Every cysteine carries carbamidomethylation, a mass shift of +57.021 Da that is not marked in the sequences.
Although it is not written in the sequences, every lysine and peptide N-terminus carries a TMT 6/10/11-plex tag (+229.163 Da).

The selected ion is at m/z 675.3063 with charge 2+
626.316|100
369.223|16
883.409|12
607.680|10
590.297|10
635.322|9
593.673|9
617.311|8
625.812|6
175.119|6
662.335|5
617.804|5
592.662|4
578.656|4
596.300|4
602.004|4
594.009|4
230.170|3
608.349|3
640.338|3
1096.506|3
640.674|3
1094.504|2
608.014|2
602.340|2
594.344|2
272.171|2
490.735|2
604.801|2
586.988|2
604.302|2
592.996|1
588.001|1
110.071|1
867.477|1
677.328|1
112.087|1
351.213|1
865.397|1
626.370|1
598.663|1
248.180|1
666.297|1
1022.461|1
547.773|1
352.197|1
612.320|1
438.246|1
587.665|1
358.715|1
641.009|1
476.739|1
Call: SGTDSHS(+79.97)PPR
P(correct): 0.99
Mods: phosphorylation on S7; Elemental formula: C49[13C]4H86N16[15N]O22P; Theoretical neutral mass: 1348.5975 Da; From protein: SLIT-ROBO Rho GTPase-activating protein 3 (srgap3, A0A0R4IAE2); Position in protein: 861-870; Protein's organism: Danio rerio; Neutral mass: 1348.598 Da; Order taken from the database: S1-D4, H6-S7
Assigned peaks: immonium H = 110.071, immonium R-NH3 = 112.087, y1 = 175.119, whole tag = 230.170, y2 = 272.171, y3-H2O = 351.213, y3-NH3 = 352.197, y3 = 369.223, y4-H3PO4 = 438.246, b8-H3PO4^2 = 490.735, b4 = 590.297, parent-H3PO4^2 = 626.316, y6-H3PO4 = 662.335, parent-H2O^2 = 666.297, b5 = 677.328, b7-H3PO4 = 883.409

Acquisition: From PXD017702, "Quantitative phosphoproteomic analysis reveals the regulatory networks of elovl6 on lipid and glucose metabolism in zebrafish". The sample is from Danio rerio. Liver lysis in 8 M urea, trypsin digestion, TMT labelling and pooling, high-pH reverse-phase fractionation into 6 fractions, IMAC phosphopeptide enrichment; nanoLC (EASY-nLC 1000) Q Exactive Plus DDA, HCD. Sample conditions: material: liver; extract: IMAC phosphopeptide enrichment; tmt mix: wild type and elovl6 knockout livers. Digestion of the proteins employed trypsin. Mass spectrometer Q Exactive Plus, fragmentation HCD.